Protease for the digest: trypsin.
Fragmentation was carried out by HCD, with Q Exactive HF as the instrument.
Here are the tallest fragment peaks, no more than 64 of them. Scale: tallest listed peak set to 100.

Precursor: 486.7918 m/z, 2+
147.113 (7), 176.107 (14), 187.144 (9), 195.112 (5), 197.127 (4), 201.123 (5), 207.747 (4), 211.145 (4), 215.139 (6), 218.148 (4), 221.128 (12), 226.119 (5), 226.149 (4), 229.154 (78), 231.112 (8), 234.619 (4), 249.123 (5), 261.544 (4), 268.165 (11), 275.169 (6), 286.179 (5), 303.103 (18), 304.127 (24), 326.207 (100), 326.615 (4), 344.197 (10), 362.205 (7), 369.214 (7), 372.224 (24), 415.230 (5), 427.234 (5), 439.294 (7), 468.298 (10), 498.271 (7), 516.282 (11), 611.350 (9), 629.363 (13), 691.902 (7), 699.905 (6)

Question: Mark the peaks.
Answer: 187.144: internal-TI-CO; 195.112: internal-PP; 197.127: internal-TI-H2O; 211.145: y2-H2O; 215.139: internal-TI; 221.128: a2; 229.154: y2; 231.112: b2-H2O; 249.123: b2; 326.207: y3; 344.197: b3-H2O; 362.205: b3; 415.230: b4-H2O; 439.294: y4; 516.282: b5-H2O; 629.363: b6-H2O

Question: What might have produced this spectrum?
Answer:
- FTIATLPPL | firm, 99%

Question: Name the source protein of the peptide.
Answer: Proteasome subunit beta type-6 (PSMB6, Q3MHN0), residues 231 to 239 (not unique: other genes encoding it, 1).

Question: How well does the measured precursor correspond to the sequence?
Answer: The m/z calculates to 486.7919, so the error is -0.1 ppm.